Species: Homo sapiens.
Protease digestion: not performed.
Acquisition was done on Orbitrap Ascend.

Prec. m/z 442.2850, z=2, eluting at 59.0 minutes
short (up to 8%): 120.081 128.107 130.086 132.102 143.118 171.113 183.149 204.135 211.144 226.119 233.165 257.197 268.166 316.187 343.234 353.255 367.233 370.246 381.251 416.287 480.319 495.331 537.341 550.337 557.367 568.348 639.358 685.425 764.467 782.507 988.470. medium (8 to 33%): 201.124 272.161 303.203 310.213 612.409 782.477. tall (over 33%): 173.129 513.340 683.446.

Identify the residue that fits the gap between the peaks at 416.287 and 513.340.
Measured gap 97.053 versus residue mass 97.053: a match to proline (P).

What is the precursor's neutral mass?
The expression (m/z − 1.00728) × 2 evaluates to 882.555 Da.

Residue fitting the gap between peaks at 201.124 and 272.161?
Observed 71.037, residue mass 71.037, matched to alanine (A).

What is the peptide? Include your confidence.
TVAVPLVGK (prob. 99%)

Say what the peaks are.
204.135 y2 | 303.203 y3 | 416.287 y4 | 513.340 y5 | 612.409 y6 | 683.446 y7 | 782.507 y8 | 201.124 b2 | 272.161 b3 | 130.086 y1-NH3 | 173.129 a2 | 143.118 int VA-CO | 171.113 int VA | 183.149 int PL-CO | 211.144 int PL | 268.166 int AVP | 310.213 int VPL | 367.233 int VAVP | 381.251 int AVPL

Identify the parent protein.
Derlin-1 (DERL1, Q9BUN8), residues 22 to 30.